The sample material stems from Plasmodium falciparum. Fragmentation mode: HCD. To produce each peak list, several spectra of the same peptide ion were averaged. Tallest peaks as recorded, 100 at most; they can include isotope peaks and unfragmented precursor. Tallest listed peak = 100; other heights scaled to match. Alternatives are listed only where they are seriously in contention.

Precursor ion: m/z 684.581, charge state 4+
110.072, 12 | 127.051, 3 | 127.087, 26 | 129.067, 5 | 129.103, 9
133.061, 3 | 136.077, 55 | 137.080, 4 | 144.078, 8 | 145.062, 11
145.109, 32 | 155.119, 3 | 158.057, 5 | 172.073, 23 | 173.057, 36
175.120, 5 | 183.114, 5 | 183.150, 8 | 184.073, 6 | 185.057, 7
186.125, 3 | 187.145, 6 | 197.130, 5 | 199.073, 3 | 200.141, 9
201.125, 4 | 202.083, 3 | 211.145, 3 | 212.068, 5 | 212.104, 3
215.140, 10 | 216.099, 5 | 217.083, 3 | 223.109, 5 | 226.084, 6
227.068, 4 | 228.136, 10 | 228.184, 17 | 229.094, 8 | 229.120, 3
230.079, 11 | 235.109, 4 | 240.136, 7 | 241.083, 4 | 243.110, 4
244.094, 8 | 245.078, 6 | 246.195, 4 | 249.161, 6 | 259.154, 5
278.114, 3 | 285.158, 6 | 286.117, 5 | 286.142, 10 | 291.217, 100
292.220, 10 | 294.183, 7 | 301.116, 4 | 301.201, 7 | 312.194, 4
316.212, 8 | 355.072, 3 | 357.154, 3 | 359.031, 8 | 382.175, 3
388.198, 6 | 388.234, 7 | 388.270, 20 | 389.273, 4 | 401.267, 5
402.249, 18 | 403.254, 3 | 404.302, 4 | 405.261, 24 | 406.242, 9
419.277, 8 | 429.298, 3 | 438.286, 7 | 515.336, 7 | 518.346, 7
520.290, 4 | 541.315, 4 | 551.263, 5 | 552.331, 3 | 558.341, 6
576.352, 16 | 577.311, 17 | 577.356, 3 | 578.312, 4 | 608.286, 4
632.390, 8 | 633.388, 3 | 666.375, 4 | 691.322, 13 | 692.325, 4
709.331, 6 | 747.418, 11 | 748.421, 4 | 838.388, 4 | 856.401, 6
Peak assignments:
291.22: y1
405.26: y2
520.29: y3
577.31: y4
259.15: b1
388.20: b2
551.26: b3
608.29: b4
709.33: b5
856.40: b6
388.23: y2-NH3
691.32: b5-H2O
838.39: b6-H2O
294.18: int PIT-H2O
301.12: int NEG
312.19: int PIT
136.08: imm. Y
145.11: tag ion
137.08: imm. Y isotope
292.22: y1 isotope
578.31: y4 isotope
692.33: b5-H2O isotope
Top candidate: [iTRAQ4plex]-NEYGTFPITINEGYSDNVGDNK[iTRAQ4plex]
Probability correct: 0.90
Other possibilities: none in contention
Modifications: an iTRAQ 4-plex tag on the N-terminus and an iTRAQ 4-plex tag on K22
Calculated monoisotopic mass: 2734.2966 Da
Matched intensity: 37%
Bonds covered: 10 of 21